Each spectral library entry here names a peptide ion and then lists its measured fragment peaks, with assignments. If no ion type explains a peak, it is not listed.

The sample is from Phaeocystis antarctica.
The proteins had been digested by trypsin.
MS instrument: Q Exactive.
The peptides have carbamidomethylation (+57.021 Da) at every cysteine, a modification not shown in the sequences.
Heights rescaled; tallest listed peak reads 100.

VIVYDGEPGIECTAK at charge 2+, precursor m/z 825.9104
[129.10,29] = y1-H2O
[130.09,8] = y1-NH3
[136.08,29] = immonium Y
[147.11,19] = y1
[155.08,6] = internal-PG
[185.16,62] = a2
[187.07,4] = internal-GE
[213.16,94] = b2
[235.14,8] = internal-VY-CO
[251.10,4] = internal-YD-CO
[262.09,4] = internal-CT
[263.14,7] = internal-VY
[279.10,5] = internal-YD
[302.10,6] = internal-DGE
[312.23,18] = b3
[336.12,7] = internal-YDG
[376.22,5] = internal-IVY
[397.21,7] = internal-EPGI
[465.16,8] = internal-YDGE
[479.23,18] = y4
[608.27,18] = y5
[857.42,5] = y8-H2O
[875.43,100] = y8
[1061.50,30] = y10
[1176.51,29] = y11
[1339.58,28] = y12
Confidence: 99%

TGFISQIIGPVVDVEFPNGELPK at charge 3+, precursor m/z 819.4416
[226.15,37] = y2-H2O
[244.16,84] = y2
[254.15,11] = internal-GPV
[268.16,11] = internal-IGP
[300.16,11] = internal-GEL
[306.14,51] = b3
[329.18,12] = y6^2+
[357.25,13] = y3
[367.23,14] = internal-IGPV
[377.71,13] = y7^2+
[398.17,32] = internal-PNGE
[411.22,15] = internal-PVVD
[511.25,31] = internal-PNGEL
[543.31,13] = y5
[634.32,11] = b6
[657.35,14] = y6
[729.38,14] = b7-H2O
[747.40,42] = b7
[754.41,100] = y7
[761.40,33] = y14-H2O^2+
[860.48,32] = b8
[901.48,34] = y8
[917.49,15] = b9
[1030.52,46] = y9
Confidence: 98%

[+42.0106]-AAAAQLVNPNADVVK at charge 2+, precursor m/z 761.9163
[115.09,4] = internal-AA-CO
[129.10,30] = y1-H2O
[130.09,9] = y1-NH3
[143.08,10] = internal-AA
[147.11,23] = y1
[185.09,61] = b2
[200.10,8] = internal-AQ
[212.10,12] = internal-NP
[214.12,7] = internal-VN
[228.13,23] = a3
[242.15,3] = internal-QL
[246.18,9] = y2
[256.13,100] = b3
[271.14,9] = internal-AAQ
[283.14,6] = internal-PNA
[311.17,6] = internal-VNP
[327.17,59] = b4
[398.17,14] = internal-PNAD
[455.22,14] = b5
[460.27,3] = y4
[497.23,7] = internal-PNADV
[531.31,5] = y5
[568.31,18] = b6
[596.30,8] = internal-PNADVV
[742.41,29] = y7
[856.45,21] = y8
[955.52,21] = y9
Confidence: 99%

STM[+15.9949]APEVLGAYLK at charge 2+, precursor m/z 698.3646
[102.06,20] = immonium E
[129.10,92] = y1-H2O
[130.09,35] = y1-NH3
[136.08,100] = immonium Y
[147.11,44] = y1
[260.20,11] = y2
[318.11,10] = b3-H2O
[326.17,37] = internal-PEV
[336.12,23] = b3
[495.29,9] = y9^2+
[551.32,17] = y5
[664.41,9] = y6
[763.47,10] = y7
[989.56,75] = y9
[1060.59,27] = y10
Confidence: 99%